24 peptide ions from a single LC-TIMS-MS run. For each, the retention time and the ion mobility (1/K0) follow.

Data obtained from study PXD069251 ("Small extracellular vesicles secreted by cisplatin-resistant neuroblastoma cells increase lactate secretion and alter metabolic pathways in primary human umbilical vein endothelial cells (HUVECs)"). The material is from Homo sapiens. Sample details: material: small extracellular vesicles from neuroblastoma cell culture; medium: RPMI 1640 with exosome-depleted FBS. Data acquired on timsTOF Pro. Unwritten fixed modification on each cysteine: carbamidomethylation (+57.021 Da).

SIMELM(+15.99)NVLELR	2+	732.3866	48.3	1.013
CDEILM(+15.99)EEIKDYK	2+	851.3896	27.9	1.108
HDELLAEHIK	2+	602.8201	15.3	0.936
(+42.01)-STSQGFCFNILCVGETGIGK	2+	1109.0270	53.3	1.214
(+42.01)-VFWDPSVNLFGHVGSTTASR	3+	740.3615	55.1	0.896
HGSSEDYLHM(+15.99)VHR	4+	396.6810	11.5	0.697
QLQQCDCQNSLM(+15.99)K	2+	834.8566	12.4	1.024
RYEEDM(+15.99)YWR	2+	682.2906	17.3	0.948
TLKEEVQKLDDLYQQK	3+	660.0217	32.1	0.856
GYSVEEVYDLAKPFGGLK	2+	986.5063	45.5	1.210
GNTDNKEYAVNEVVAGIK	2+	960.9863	28.6	1.111
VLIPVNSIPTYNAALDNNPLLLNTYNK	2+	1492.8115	54.4	1.398
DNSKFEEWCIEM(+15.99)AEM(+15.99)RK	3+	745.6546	25.3	0.941
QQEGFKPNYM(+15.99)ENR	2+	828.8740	12.6	1.019
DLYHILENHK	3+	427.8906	26.7	0.723
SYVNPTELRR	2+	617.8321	16.6	0.934
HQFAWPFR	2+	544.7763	32.0	0.845
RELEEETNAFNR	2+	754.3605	16.6	1.000
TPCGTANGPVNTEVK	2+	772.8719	14.8	0.998
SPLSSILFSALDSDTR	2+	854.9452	55.0	1.070
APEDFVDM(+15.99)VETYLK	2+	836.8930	50.7	1.105
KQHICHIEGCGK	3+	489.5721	8.8	0.770
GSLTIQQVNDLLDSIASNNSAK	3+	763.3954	53.5	0.986
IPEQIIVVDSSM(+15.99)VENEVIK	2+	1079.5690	44.1	1.219